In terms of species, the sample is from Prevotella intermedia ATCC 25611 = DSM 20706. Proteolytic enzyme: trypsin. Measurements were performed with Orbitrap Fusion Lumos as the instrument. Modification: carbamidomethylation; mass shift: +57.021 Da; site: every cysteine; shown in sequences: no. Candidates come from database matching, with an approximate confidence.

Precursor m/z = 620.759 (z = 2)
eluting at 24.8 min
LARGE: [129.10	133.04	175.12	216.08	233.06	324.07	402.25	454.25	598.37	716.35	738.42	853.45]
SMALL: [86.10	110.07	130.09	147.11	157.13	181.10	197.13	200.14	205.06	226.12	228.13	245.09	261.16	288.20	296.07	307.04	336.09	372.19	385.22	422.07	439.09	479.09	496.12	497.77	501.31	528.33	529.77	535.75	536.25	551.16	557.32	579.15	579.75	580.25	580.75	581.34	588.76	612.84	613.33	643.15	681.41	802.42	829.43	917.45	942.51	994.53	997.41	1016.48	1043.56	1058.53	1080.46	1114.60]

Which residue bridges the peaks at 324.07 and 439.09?
Difference 115.02, in line with aspartate (D) (residue mass 115.03).

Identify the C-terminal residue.
Arginine (R).

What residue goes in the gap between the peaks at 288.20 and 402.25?
Observed difference: 114.05. Matching residue: asparagine (N). Residue mass: 114.04.

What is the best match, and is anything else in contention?
CM(+31.99)DGM(+15.99)PVNIR (90%)

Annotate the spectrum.
y(1) 175.12
y(2) 288.20
y(3) 402.25
y(4) 501.31
y(5) 598.37
y(7) 802.42
y(8) 917.45
b(2) 324.07
b(3) 439.09
b(4) 496.12
b(5) 643.15
y(3)-NH3 385.22
y(5)-NH3 581.34
y(6)-CH4SO 681.41
y(7)-CH4SO 738.42
y(8)-CH4SO 853.45
y(9)-CH4SO 1016.48
b(5)-CH4SO 579.15
a(1) 133.04
a(2) 296.07
p-CH4SO 2+ 588.76
int M(+31.99)DG 336.09
imm. L/I 86.10

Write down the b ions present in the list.
b2, b3, b4 and b5.

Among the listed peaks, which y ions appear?
y1, y2, y3, y4, y5, y7 and y8.